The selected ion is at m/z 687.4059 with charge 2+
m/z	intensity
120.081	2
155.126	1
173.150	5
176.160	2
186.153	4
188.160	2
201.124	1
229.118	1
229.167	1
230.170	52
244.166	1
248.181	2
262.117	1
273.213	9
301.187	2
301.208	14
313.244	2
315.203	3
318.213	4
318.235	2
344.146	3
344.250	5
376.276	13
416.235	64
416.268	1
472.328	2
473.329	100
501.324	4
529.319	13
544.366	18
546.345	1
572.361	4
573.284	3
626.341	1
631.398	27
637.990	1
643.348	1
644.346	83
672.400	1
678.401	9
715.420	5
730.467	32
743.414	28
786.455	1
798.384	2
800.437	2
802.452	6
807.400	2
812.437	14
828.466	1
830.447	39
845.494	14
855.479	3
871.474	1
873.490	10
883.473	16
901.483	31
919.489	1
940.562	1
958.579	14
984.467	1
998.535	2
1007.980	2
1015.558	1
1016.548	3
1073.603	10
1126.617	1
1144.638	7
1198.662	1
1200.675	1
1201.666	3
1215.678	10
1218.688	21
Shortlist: {"[+229.1629]-ADIDVSAPK[+229.1629]": 0.99}
Elemental formula: C55[13C]8H106N12[15N]2O19
Theoretical neutral mass: 1372.7968 Da
Error: +0.3 ppm
Intensity explained: 84%
Bond coverage: 8 of 8
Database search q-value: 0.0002
Protein: AHNAK nucleoprotein (AHNAK, A0A8C0MJ24)
Measured neutral mass: 1372.797 Da
Labelled peaks: 473.33 y2 | 644.35 b4 | 416.24 b2 | 230.17 cleaved tag | 830.45 b6 | 730.47 y5 | 901.48 b7 | 743.41 b5 | 631.40 y4 | 544.37 y3 | 883.47 b7-18 | 958.58 y7 | 301.21 b1 | 845.49 y6 | 812.44 b6-18 | 529.32 b3 | 376.28 y1 | 1073.60 y8 | 873.49 a7 | 273.21 a1 | 678.40 p-18^2+ | 802.45 a6 | 715.42 a5 | 501.32 a3 | 344.15 internal DID | 998.54 b8 | 940.56 y7-18 | 828.47 y6-17 | 626.34 b4-18 | 201.12 internal DI-28 | 229.12 internal DI

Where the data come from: Taxon: Canis lupus familiaris. Conditions of this sample: strain: MDCK-II. The digesting enzyme was trypsin. Data were collected on Orbitrap Fusion Lumos.